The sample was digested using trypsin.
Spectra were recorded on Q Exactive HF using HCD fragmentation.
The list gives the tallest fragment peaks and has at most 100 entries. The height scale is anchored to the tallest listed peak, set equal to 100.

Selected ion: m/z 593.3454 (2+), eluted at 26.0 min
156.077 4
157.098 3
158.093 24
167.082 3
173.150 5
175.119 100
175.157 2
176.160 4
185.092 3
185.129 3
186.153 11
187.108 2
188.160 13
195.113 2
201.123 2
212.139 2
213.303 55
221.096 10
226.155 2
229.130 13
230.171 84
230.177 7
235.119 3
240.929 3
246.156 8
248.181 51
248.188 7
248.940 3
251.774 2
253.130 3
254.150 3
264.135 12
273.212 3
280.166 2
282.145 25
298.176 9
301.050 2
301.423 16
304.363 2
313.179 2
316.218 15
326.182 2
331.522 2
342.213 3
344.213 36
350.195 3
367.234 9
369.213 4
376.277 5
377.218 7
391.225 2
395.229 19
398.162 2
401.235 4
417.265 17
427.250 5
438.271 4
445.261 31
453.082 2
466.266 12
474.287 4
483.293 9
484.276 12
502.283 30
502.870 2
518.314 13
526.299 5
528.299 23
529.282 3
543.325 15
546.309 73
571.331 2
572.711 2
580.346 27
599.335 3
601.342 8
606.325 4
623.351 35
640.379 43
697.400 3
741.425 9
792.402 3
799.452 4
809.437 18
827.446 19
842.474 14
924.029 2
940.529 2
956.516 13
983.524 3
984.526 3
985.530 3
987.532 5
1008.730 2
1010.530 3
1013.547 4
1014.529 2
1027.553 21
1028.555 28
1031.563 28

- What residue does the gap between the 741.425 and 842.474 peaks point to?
  gap=101.049; residue=threonine (T); residue mass=101.048

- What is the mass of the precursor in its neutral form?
  Computed: 1184.676 Da. Method: (m/z − 1.00728) × 2.

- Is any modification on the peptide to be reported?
  Yes. Modification entry: a TMT 6/10/11-plex tag on the N-terminus.

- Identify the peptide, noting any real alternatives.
  [+229.1629]-NTTPPSLAR 0.99

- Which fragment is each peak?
  157.098: int(PS-CO), 158.093: y1-NH3, 167.082: int(PS-H2O), 175.119: y1, 185.092: int(PS), 185.129: int(LA), 195.113: int(PP), 201.123: int(SL), 229.130: y2-NH3, 230.171: intact tag, 246.156: y2, 264.135: int(PPS-H2O), 280.166: int(PSL-H2O), 282.145: int(PPS), 298.176: int(PSL), 316.218: a1, 342.213: y3-NH3, 344.213: b1, 369.213: int(PSLA), 395.229: int(PPSL), 417.265: a2, 427.250: b2-H2O, 445.261: b2, 466.266: int(PPSLA), 518.314: a3, 526.299: y5-NH3, 528.299: b3-H2O, 529.282: b3-NH3, 543.325: y5, 546.309: b3, 623.351: y6-NH3, 640.379: y6, 741.425: y7, 799.452: a6, 809.437: b6-H2O, 827.446: b6, 842.474: y8, 940.529: b7

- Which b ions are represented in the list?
  b1, b2, b3, b6 and b7.

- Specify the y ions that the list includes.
  y1, y2, y5, y6, y7 and y8.

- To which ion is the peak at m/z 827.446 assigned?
  The peak at m/z 827.446 comes from b6, that is, the first 6 residues (NTTPPS), charge 1+.